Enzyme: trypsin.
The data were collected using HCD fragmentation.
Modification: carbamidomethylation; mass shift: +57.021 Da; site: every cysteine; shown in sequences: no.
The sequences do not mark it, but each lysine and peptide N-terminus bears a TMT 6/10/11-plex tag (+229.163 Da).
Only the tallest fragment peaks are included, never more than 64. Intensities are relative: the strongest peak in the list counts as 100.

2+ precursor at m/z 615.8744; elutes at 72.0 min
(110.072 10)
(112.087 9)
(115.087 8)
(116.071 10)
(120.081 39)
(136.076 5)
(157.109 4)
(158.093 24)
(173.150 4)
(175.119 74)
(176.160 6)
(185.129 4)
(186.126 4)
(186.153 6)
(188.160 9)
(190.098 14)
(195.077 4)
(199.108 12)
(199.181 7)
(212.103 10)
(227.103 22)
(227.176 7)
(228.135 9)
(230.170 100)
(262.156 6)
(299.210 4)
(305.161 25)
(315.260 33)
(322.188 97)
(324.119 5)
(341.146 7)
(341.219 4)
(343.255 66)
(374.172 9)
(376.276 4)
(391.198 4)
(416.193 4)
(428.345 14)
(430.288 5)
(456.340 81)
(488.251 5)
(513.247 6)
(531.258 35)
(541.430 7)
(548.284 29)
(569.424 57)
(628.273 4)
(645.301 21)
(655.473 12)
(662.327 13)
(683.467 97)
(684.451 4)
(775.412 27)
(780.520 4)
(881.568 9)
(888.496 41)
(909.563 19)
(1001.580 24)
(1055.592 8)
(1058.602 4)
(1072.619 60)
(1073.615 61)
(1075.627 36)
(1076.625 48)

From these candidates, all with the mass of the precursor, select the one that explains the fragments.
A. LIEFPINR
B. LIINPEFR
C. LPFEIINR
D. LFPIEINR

Option B.

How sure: very strong
Marked peaks: 175.119 -> y1 +R | 322.188 -> y2 +F | 548.284 -> y4 +PE | 662.327 -> y5 +N | 775.412 -> y6 +I | 888.496 -> y7 +I | 343.255 -> b1 +L | 456.340 -> b2 +I | 569.424 -> b3 +I | 683.467 -> b4 +N | 780.520 -> b5 +P | 909.563 -> b6 +E | 157.109 -> y1-H2O | 158.093 -> y1-NH3 | 305.161 -> y2-NH3 | 531.258 -> y4-NH3 | 645.301 -> y5-NH3 | 315.260 -> a1 | 428.345 -> a2 | 541.430 -> a3 | 655.473 -> a4 | 881.568 -> a6 | 199.108 -> int. PE-CO | 199.181 -> int. II-CO | 212.103 -> int. NP | 227.103 -> int. PE | 227.176 -> int. II | 228.135 -> int. IN | 341.146 -> int. NPE | 341.219 -> int. IIN | 374.172 -> int. PEF | 112.087 -> Imm-R-NH3 | 120.081 -> Imm-F | 230.170 -> whole tag